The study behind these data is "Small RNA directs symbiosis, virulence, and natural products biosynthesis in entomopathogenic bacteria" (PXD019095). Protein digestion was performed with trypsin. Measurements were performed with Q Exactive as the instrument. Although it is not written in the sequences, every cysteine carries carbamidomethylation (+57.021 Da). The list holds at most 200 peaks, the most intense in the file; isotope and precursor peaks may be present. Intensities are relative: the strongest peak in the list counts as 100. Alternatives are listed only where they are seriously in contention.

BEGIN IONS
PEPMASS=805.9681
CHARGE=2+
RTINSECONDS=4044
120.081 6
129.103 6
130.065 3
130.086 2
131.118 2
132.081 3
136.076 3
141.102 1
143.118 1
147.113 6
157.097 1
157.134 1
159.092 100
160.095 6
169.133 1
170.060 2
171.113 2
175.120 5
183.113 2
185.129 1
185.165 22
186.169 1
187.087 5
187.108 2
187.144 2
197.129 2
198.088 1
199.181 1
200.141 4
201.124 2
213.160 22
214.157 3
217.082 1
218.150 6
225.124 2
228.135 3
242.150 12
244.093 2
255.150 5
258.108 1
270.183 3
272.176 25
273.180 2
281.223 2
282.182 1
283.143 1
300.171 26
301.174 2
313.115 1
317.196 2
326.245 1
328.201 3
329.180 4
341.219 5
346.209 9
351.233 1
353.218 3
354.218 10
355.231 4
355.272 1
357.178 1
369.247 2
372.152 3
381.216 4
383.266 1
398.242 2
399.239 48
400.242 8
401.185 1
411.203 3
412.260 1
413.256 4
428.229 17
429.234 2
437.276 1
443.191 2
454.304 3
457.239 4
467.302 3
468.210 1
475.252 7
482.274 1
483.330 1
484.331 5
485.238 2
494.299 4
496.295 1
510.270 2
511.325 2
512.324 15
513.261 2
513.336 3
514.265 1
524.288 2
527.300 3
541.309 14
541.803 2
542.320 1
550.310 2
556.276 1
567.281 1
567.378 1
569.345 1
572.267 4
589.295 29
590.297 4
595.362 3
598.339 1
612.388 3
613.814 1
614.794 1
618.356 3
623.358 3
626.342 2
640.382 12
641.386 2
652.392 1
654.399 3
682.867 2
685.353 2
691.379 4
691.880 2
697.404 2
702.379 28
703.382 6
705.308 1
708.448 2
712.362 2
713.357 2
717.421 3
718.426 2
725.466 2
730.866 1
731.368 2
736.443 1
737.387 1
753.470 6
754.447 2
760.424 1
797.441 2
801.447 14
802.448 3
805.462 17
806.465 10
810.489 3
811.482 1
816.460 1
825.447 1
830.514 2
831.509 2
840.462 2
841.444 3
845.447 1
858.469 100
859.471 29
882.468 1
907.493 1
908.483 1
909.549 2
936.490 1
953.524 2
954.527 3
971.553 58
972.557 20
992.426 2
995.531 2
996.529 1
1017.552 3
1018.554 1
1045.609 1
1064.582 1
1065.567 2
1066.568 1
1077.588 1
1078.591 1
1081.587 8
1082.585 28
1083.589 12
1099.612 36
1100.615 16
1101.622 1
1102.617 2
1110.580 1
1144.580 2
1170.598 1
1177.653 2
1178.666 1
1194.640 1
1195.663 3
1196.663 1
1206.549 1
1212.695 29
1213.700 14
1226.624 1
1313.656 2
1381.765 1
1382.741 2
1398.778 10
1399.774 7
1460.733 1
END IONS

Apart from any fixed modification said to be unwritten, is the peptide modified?
No, none.

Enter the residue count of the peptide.
Length: 14 residues.

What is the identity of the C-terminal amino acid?
K = lysine.

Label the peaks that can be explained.
129.103 y1-H2O, 130.086 y1-NH3, 143.118 internal LG-CO, 147.113 y1, 157.097 internal GV, 159.092 W immonium, 160.095 W immonium iso1, 171.113 internal LG, 185.165 a2, 186.169 a2 iso1, 200.141 y2-H2O, 201.124 y2-NH3, 213.160 b2, 214.157 internal LQ-CO, 218.150 y2, 228.135 internal IN, 242.150 internal LQ, 244.093 internal NE, 258.108 internal EQ, 270.183 internal LGV, 272.176 internal LW-CO, 273.180 internal LW-CO iso1, 300.171 internal LW, 301.174 internal LW iso1, 328.201 y3-H2O, 329.180 y3-NH3, 346.209 y3, 355.231 internal LQL, 357.178 internal INE, 372.152 internal NEQ, 383.266 internal LGVI, 398.242 internal QLGV, 399.239 b3, 400.242 b3 iso1, 412.260 internal LQLG, 413.256 internal LWL, 428.229 internal WLQ, 429.234 internal WLQ iso1, 443.191 internal NEQA, 457.239 y4-H2O, 475.252 y4, 484.331 a4, 485.238 internal INEQ, 512.324 b4, 513.336 b4 iso1, 541.309 y10-H2O++, 541.803 y10-H2O++ iso1, 550.310 y10++, 572.267 y5-NH3, 589.295 y5, 590.297 y5 iso1, 598.339 y11-NH3++, 612.388 a5, 623.358 b5-NH3, 640.382 b5, 641.386 b5 iso1, 685.353 y6-NH3, 691.379 y12-NH3++, 691.880 y12-NH3++ iso1, 702.379 y6, 703.382 y6 iso1, 725.466 a6, 736.443 b6-NH3, 753.470 b6, 801.447 y7, 802.448 y7 iso1, 810.489 b7, 811.482 b7 iso1, 840.462 y8-H2O, 841.444 y8-NH3, 858.469 y8, 859.471 y8 iso1, 909.549 b8, 954.527 y9-NH3, 971.553 y9, 972.557 y9 iso1, 1082.585 y10-NH3, 1083.589 y10-NH3 iso1, 1099.612 y10, 1100.615 y10 iso1, 1101.622 y10 iso2, 1195.663 y11-NH3, 1196.663 y11-NH3 iso1, 1212.695 y11, 1213.700 y11 iso1, 1398.778 y12, 1399.774 y12 iso1

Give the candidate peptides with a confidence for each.
VLWLQLGVINEQAK (confidence 99%)

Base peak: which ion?
m/z 159.092, ion W immonium, the immonium ion of tryptophan.

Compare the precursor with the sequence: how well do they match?
Compared with the calculated m/z (805.9669), the error amounts to +1.5 ppm.

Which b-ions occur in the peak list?
b2, b3, b4, b5, b6, b7 and b8.

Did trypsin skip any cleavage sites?
No.